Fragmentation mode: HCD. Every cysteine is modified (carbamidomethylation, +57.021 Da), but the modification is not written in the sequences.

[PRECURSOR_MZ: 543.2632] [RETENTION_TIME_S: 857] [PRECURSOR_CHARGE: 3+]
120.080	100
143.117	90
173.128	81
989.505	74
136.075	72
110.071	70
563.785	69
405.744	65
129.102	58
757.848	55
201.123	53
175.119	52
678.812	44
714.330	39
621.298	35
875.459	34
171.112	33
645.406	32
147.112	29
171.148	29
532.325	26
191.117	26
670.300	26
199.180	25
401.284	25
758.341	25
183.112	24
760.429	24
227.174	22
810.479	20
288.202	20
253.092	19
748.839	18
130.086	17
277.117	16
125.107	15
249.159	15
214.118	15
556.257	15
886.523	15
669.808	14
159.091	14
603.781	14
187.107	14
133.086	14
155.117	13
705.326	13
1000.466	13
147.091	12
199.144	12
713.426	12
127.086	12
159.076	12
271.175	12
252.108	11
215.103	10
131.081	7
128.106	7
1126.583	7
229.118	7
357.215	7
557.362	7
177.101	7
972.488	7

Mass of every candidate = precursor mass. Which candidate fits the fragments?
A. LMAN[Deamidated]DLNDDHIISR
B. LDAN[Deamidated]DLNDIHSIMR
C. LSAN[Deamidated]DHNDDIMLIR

Which one? C, LSAN[Deamidated]DHNDDIMLIR. Looking at matched b and y ions, we get 2 for A, 3 for B and 14 for C.

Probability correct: 99%
Fragment ions:
110.071	imm(H)
131.081	int. SA-CO
159.076	int. SA
173.128	a2+
175.119	y1+
183.112	b2-H2O+
199.180	int. LI-CO
201.123	b2+
227.174	int. LI
229.118	int. DI
252.108	int. HN
253.092	int. DH
271.175	y2-NH3+
288.202	y2+
401.284	y3+
532.325	y4+
563.785	y9++
621.298	y10++
645.406	y5+
669.808	y11-H2O++
670.300	y11-NH3++
678.812	y11++
705.326	y12-H2O++
714.330	y12++
748.839	y13-H2O++
757.848	y13++
760.429	y6+
875.459	y7+
989.505	y8+